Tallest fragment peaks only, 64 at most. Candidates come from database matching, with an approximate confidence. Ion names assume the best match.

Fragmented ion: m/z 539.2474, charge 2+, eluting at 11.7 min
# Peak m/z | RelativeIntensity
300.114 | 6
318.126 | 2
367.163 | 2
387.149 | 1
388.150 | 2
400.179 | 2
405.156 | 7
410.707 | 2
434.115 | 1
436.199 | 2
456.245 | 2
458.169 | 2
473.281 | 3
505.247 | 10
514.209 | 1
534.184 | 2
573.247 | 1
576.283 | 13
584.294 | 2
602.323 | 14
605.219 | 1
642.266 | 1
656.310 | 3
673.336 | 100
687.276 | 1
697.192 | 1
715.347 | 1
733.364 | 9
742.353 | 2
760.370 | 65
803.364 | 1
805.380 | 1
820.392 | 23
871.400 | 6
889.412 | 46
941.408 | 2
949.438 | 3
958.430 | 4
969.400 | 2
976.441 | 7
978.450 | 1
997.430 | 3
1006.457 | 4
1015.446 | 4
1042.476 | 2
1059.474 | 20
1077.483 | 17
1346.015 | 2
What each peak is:
y4: 505.247
y5 +A: 576.283
y6 +P: 673.336
y7 +S: 760.370
y8 +E: 889.412
y9 +S: 976.441
b3 +TSE: 318.126
b4 +S: 405.156
b6 +PA: 573.247
y6-NH3: 656.310
y7-H2O: 742.353
y8-H2O: 871.400
y8-H2O²⁺: 436.199
y9-H2O: 958.430
b3-H2O: 300.114
b4-H2O: 387.149
b7-H2O: 642.266
prec: 1077.483
Possible peptides: {"TSESPASGWR": "99%"}
Modified residues: none; Molecular formula: C45H68N14O17; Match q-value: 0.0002; Protein: Eukaryotic translation initiation factor 3 subunit A (TIF32, A0A9W4UKF9); Location: 980-989; Protein's organism: Periconia digitata

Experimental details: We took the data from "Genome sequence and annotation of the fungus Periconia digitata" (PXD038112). The sample analysed here came from Periconia digitata. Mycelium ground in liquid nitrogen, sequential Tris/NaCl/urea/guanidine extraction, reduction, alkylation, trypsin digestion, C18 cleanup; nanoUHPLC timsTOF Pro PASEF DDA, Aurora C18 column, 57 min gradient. Conditions of this sample: strain: Y3 (CNCM I-4278); material: mycelium. The sample was digested using trypsin. Instrument: timsTOF Pro.